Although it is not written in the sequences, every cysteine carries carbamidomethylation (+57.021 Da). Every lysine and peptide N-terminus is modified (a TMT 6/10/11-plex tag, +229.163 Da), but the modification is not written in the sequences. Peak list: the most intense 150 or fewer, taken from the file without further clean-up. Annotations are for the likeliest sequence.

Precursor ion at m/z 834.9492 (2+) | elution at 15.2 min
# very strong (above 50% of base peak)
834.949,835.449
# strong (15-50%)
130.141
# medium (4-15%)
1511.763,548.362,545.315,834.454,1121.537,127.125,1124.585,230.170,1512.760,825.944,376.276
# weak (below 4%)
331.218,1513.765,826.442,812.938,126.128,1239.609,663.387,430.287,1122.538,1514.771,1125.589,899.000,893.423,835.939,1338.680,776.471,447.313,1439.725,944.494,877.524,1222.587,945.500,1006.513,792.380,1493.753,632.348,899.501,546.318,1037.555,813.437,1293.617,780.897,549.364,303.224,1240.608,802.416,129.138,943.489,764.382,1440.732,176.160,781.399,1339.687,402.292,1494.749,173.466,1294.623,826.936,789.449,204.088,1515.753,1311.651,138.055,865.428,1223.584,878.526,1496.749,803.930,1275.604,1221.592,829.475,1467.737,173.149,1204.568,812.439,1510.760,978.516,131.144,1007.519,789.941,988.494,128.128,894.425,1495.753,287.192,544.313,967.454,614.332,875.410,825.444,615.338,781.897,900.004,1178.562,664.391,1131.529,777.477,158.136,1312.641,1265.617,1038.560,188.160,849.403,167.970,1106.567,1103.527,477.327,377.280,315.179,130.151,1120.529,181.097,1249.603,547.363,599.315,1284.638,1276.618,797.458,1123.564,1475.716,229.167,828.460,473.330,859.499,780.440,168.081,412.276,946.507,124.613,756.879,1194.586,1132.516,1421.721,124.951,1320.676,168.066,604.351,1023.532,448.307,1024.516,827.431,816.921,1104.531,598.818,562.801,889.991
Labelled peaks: y1 = 376.276, y2 = 447.313, y3 = 548.362, y4 = 663.387, y5 = 776.471, y6 = 877.524, y7 = 1037.555, y8 = 1124.585, y8++ = 562.801, y9 = 1239.609, y10 = 1338.680, b1 = 331.218, b2 = 430.287, b3 = 545.315, b4 = 632.348, b5 = 792.380, b6 = 893.423, b7 = 1006.513, b8 = 1121.537, b9 = 1222.587, b10 = 1293.617, y6-H2O = 859.499, y8-H2O = 1106.567, y9-H2O = 1221.592, y10-H2O = 1320.676, b2-H2O = 412.276, b4-H2O = 614.332, b6-H2O = 875.410, b7-H2O = 988.494, b8-H2O = 1103.527, b9-H2O = 1204.568, b10-H2O = 1275.604, a1 = 303.224, a2 = 402.292, a4 = 604.351, a5 = 764.382, a6 = 865.428, a7 = 978.516, a9 = 1194.586, p-H2O++ = 825.944, p++ = 834.949, whole tag = 230.170, reporter ion = 126.128, reporter ion = 127.125, reporter ion = 128.128, reporter ion = 129.138, reporter ion = 130.141, reporter ion = 131.144, y1 isotope = 377.280, b3 isotope = 546.318, y3 isotope = 549.364, y4 isotope = 664.391, y5 isotope = 777.477, p-H2O++ isotope = 826.442, p-H2O++ 2nd isotope = 826.936, p-H2O++ 3rd isotope = 827.431, p++ isotope = 835.449, y6 isotope = 878.526, b6 isotope = 894.425, b7 isotope = 1007.519, y7 isotope = 1038.560, b8-H2O isotope = 1104.531, b8 isotope = 1122.538, y8 isotope = 1125.589, b9 isotope = 1223.584, y9 isotope = 1240.608, b10-H2O isotope = 1276.618, b10 isotope = 1294.623, y10 isotope = 1339.687
Candidates, best first:
#1 TVDSCTLN(deam)TAK: 99%
Calculated monoisotopic mass: 1667.8806 Da
Precursor error: +2.0 ppm
Cleavages seen: 10 of 10
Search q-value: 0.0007
Observed mass: 1667.884 Da

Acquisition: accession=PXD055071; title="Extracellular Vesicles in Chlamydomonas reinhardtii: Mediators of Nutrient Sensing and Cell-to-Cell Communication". organism=Chlamydomonas reinhardtii. Experimental condition: material: extracellular vesicles from culture medium. Digestion enzyme: trypsin. Fragmentation: HCD; instrument: Orbitrap Fusion.